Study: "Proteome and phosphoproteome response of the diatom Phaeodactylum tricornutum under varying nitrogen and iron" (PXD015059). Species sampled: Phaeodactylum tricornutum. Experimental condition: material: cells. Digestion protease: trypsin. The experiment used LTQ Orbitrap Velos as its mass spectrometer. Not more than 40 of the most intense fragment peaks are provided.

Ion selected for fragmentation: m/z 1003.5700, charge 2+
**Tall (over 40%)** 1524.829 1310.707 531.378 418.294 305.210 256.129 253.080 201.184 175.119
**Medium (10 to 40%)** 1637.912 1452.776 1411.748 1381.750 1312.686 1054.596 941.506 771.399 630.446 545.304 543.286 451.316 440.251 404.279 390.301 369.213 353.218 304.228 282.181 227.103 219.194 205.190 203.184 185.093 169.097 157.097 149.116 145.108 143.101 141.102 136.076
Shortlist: {"[iTRAQ8plex]-ILVEELGLPESSLM[Oxidation]R": "90%"}
Molecular formula: C81[13C]7H152N21[15N]O28S
Matched intensity: 36%
Protein: phosphoglucomutase (alpha-D-glucose-1,6-bisphosphate-dependent) (PGM_1, B7FSE5)
Location: 285-299
Precursor neutral mass: 2005.125 Da
Assignments:
175.12 y1
305.21 tag ion
390.30 a1
418.29 b1
531.38 b2
545.30 y5-CH4SO
630.45 b3
771.40 y7-CH4SO
941.51 y9-CH4SO
1054.60 y10-CH4SO
1411.75 y13-CH4SO
1524.83 y14-CH4SO